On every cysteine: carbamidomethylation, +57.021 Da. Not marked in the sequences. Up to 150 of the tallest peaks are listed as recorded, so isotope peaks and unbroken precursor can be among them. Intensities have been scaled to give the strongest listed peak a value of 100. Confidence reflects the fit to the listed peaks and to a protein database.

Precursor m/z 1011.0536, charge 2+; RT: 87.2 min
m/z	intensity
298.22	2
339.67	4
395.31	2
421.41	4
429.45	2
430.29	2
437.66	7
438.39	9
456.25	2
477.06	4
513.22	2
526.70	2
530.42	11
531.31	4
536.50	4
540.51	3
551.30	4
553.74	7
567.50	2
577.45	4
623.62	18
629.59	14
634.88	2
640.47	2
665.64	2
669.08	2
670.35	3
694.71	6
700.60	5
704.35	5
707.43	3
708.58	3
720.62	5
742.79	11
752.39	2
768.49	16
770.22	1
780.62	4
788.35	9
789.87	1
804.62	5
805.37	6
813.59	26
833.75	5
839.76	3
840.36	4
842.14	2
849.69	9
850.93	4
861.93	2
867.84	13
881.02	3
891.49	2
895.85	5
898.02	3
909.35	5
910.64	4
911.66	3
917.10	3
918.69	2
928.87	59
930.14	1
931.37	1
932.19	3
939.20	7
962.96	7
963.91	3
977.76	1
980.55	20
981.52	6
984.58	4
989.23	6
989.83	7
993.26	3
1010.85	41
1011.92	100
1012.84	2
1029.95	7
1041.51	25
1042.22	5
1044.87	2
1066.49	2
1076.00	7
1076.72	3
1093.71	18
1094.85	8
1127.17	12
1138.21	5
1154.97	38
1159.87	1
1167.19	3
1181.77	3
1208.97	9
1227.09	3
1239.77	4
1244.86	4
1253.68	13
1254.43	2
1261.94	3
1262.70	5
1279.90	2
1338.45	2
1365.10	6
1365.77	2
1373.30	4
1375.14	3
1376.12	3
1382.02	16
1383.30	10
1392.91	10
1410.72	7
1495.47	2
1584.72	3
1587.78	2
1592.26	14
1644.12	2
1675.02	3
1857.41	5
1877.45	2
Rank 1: SDLNPIQVIIDAIVNSGPR (confidence 0.99)
Mods: none | Calculated mass: 2020.0953 Da | Mass error: -1.3 ppm | Share of listed intensity explained: 46% | Measured neutral mass: 2020.093 Da | Specificity: one end was not made by the enzyme | Order not shown by the fragments: S1-N4, P5-I6, N15-R19
Fragment matches:
298.22  b3-H2O
430.29  b4
530.42  y5
531.31  y5 isotope
623.62  b6-NH3
629.59  y6
640.47  b6
742.79  y7
768.49  b7
813.59  y8
839.76  a8
849.69  b8-H2O
867.84  b8
910.64  y9-H2O
928.87  y9
980.55  b9
981.52  b9 isotope
1041.51  y10
1076.00  b10-H2O
1076.72  b10-NH3
1093.71  b10
1094.85  b10 isotope
1154.97  y11
1208.97  b11
1253.68  y12
1261.94  b12-H2O
1262.70  b12-NH3
1279.90  b12
1382.02  y13
1392.91  b13
1592.26  y15
1675.02  b16-H2O

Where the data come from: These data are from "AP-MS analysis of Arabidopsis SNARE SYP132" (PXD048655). Sampled organism(s): Arabidopsis thaliana. Experimental condition: material: plasma membrane fraction, GFP-trap co-immunoprecipitate. The digest was prepared with trypsin. The measurements used LTQ Orbitrap Elite as the mass spectrometer and CID for fragmentation. Fragment masses are of low resolution, good to about 0.5 m/z.